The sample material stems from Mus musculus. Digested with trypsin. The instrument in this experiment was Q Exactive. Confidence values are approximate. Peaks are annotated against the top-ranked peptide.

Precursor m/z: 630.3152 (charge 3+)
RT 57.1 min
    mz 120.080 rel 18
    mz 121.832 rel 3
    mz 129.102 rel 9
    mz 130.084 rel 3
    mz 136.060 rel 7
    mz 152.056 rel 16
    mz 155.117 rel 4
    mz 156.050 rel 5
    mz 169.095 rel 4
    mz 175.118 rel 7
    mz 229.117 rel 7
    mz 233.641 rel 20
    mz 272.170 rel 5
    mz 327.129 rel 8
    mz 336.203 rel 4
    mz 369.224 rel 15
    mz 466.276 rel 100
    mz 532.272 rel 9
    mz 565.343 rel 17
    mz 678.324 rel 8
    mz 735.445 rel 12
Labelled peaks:
mz,ion
175.118,y1
272.170,y2
369.224,y3
466.276,y4
233.641,y4++
565.343,y5
735.445,y7
327.129,b4
169.095,internal PA
Top hit: GGDPAAS(ph)PGGPPLGLVPPPR
Est. probability: 90%
Chemical formula: C81H130N23O27P; Share of listed intensity explained: 67%; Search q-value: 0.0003; Taxon: Mus musculus